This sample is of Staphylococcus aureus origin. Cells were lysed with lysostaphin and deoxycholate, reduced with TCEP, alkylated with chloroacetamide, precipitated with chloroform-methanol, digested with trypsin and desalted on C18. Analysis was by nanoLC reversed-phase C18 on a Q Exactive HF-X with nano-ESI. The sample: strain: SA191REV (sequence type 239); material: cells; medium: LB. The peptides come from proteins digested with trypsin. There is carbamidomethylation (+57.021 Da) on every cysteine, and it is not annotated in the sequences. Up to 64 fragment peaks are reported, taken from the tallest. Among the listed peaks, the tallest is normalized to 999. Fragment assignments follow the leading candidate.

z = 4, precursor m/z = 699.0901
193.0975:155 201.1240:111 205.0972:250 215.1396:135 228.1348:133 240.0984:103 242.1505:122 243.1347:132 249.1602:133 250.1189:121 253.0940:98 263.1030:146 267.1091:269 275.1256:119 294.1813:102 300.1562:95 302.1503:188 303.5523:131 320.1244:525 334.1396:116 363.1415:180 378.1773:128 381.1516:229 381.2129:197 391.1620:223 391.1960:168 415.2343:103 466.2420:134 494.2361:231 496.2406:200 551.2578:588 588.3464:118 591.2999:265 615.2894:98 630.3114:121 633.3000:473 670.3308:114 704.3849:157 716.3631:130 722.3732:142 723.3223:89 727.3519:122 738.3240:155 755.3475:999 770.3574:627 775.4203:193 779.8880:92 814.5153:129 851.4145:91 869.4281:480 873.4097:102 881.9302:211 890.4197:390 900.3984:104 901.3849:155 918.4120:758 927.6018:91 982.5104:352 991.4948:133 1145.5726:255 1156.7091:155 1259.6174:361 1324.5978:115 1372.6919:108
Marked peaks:
internal GF	205.10
internal NI	228.13
internal HD	253.09
internal FD	263.10
b2	267.11
internal HH	275.13
y2	294.18
internal DAL	300.16
internal GFD	320.12
internal FDA	334.14
b3-H2O	363.14
b7²⁺	378.18
b3	381.15
y3	381.21
internal GFDA	391.16
internal LNY	391.20
a4	466.24
b4	494.24
y4	496.24
b5	551.26
y5-H2O	615.29
y10²⁺	630.31
y5	633.30
y12²⁺	722.37
a7	727.35
b7-NH3	738.32
b7	755.35
y6	770.36
y13²⁺	779.89
y7-H2O	851.41
y7	869.43
y15-NH3²⁺	873.41
y15²⁺	881.93
a8	890.42
b8-H2O	900.40
b8-NH3	901.38
b8	918.41
y8	982.51
y9	1145.57
y10	1259.62
y11	1372.69
Proposed peptide: HENIGFGYIGFDALNYIVHHDSFK (99%)
Modifications: none | Mass error: -1.2 ppm | Explained intensity: 77% | Bonds covered: 19 of 23 | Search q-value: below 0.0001 | Source protein: Probable endonuclease 4 (nfo, P63537)